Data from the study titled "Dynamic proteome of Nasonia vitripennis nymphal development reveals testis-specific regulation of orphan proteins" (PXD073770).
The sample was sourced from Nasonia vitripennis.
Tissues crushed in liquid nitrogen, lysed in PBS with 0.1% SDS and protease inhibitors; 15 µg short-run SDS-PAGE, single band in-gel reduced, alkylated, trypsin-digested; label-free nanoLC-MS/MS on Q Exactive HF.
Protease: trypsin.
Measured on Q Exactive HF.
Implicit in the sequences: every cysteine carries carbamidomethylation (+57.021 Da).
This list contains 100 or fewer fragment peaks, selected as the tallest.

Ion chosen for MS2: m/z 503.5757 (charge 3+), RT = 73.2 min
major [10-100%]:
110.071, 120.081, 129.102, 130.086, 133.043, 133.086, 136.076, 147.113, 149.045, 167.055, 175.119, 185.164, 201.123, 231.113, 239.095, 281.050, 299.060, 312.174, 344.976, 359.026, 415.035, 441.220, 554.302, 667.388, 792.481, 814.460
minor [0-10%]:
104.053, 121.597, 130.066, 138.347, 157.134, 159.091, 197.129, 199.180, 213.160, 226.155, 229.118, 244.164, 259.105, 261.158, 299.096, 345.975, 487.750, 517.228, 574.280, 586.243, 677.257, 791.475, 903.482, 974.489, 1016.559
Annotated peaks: 175.119 [y1], 312.174 [y2], 441.220 [y3], 554.302 [y4], 667.388 [y5], 814.460 [y6], 974.489 [y7], 487.750 [y7 2+], 259.105 [b2-NH3], 517.228 [b5-H2O], 677.257 [b6-H2O], 104.053 [Imm-M], 110.071 [Imm-H], 120.081 [Imm-F], 133.043 [Imm-C(cam)]
Call: QFGAMCFLLEHR
Confidence: confident, 99%
PTMs: only the fixed ones
Monoisotopic mass: 1507.7064 Da
Matched intensity: 33%
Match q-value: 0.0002
Source protein: Serine protease K12H4.7 (A0A7M7QNF4)
Protein positions: 108-119
Protein's organism: Nasonia vitripennis
Measured neutral mass: 1507.705 Da
Stretches of unproven order: Q1-M5